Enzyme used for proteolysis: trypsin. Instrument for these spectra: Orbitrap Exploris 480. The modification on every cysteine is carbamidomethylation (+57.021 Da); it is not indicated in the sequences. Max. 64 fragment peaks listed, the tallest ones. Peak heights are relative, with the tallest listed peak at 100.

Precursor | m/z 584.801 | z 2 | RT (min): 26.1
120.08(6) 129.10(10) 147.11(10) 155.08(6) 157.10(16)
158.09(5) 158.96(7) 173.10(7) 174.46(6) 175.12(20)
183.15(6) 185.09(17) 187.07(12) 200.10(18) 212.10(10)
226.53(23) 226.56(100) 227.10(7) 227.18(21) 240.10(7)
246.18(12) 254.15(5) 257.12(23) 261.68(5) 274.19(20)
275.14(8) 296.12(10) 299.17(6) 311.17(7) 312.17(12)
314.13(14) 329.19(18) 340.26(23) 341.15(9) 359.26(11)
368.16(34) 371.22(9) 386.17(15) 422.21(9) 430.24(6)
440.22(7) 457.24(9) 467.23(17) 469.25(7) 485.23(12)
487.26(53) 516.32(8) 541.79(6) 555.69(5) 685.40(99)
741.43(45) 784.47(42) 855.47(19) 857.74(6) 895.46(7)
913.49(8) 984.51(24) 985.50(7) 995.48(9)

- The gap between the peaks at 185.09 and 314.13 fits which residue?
  Delta = 129.04; match: glutamate (E) (residue mass 129.04).

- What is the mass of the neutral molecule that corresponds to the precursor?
  1167.587 Da, i.e. (m/z − 1.00728) × 2.

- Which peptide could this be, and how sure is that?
    SPENPQLEVR - 99%

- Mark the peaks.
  [(175.12, "y1"), (274.19, "y2"), (516.32, "y4"), (741.43, "y6"), (371.22, "y6^2"), (855.47, "y7"), (984.51, "y8"), (185.09, "b2"), (314.13, "b3"), (158.09, "y1-NH3"), (296.12, "b3-H2O"), (157.10, "a2"), (341.15, "int(PEN)")]